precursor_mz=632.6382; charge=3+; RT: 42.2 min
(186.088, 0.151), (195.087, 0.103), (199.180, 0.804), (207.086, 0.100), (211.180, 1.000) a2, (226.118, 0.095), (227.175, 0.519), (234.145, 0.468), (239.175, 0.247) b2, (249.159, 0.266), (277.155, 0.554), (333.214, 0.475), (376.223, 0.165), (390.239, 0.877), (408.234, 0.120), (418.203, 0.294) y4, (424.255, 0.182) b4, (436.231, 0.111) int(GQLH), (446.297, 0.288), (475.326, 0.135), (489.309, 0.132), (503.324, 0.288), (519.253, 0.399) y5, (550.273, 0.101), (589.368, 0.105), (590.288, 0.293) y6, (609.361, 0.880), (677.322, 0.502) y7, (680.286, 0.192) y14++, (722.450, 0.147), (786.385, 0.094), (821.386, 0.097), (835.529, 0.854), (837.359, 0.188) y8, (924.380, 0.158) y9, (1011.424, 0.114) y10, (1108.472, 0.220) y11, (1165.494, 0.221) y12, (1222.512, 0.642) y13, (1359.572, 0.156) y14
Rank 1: (+26)-VLGQLHGGPSSC(cam)SATGADR
How sure: 85%
Could also be: another sequence or form, probability 15%
Modified residues: an acetaldehyde adduct on the N-terminus and carbamidomethylation on C12
Theoretical neutral mass: 1894.8956 Da
Share of listed intensity explained: 39%
Bonds covered: 13 of 18

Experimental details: Digestion: trypsin. Instrument used: Q Exactive. Fragmentation used: HCD.